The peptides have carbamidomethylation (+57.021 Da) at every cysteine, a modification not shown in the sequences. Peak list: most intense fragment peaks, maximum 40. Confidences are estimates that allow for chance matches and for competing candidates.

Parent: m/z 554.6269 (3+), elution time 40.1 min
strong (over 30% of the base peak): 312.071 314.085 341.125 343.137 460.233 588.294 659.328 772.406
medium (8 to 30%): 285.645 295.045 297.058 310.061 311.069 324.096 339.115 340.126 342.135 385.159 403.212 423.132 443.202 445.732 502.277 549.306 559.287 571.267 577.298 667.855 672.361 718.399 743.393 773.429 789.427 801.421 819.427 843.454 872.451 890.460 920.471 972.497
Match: FTGASLLEALAQGPMR (99%)
Mods: none; Theoretical neutral mass: 1660.8607 Da; Explained intensity: 53%; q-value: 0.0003; Neutral mass: 1660.859 Da; Termini: one end was not made by the enzyme; Order not shown by the fragments: F1-L6, P14-R16
Peak identities: 403.212: y3+ | 460.233: y4+ | 588.294: y5+ | 659.328: y6+ | 772.406: y7+ | 843.454: y8+ | 972.497: y9+ | 577.298: b6+ | 819.427: b8+ | 890.460: b9+ | 443.202: y4-NH3+ | 571.267: y5-NH3+ | 559.287: b6-H2O+ | 672.361: b7-H2O+ | 801.421: b8-H2O+ | 872.451: b9-H2O+ | 549.306: a6+

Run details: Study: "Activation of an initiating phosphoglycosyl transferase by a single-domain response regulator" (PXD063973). Organism of origin: Myxococcus xanthus DK 1622. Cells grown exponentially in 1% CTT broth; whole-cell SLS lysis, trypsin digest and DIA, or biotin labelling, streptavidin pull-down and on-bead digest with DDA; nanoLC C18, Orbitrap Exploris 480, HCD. Recorded for this sample: strain: DK1622 background; material: cells. Proteolysis: trypsin. MS/MS on Orbitrap Exploris 480, fragmentation by HCD.